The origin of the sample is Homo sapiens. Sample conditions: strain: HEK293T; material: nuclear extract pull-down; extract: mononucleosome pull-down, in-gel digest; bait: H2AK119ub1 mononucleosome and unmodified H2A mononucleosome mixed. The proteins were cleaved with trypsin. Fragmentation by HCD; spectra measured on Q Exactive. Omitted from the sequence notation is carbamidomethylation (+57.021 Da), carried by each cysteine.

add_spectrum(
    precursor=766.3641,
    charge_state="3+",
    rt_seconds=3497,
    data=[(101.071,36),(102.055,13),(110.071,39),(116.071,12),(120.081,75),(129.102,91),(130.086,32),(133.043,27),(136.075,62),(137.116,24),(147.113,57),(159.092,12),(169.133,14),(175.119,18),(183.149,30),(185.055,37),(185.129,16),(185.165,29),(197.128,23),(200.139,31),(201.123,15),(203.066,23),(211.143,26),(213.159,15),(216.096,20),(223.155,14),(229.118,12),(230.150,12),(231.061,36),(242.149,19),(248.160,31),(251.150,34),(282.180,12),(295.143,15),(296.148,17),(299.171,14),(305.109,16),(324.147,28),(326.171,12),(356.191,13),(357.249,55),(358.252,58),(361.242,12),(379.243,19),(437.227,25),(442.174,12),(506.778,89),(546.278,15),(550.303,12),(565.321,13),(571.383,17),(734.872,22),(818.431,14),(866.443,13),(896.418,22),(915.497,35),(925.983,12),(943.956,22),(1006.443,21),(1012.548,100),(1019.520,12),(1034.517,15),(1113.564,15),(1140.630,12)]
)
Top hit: DDGCCLWHLKPPSCPLLTK (very strong)
Modifications: only the fixed ones; Chemical formula: C100H157N27O29S3; Share of listed intensity explained: 41%; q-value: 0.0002; Taxon: Homo sapiens; Measured neutral mass: 2296.070 Da; Stretches of unproven order: G3-L9, P12-C14, P15-L16
Labelled peaks:
- 1012.548: y9
- 129.102: y1-H2O
- 506.778: y9++
- 147.113: y1
- 110.071: imm. H
- 231.061: b2
- 915.497: y8
- 130.086: y1-NH3
- 248.160: y2
- 133.043: imm. C(cam)
- 437.227: internal-LWH
- 203.066: a2
- 379.243: internal-HLK
- 571.383: y5
- 565.321: internal-WHLK
- 159.092: imm. W
- 1140.630: y10
- 361.242: y3
- 116.071: y2-NH3++
- 442.174: internal-PPSC
- 230.150: y2-H2O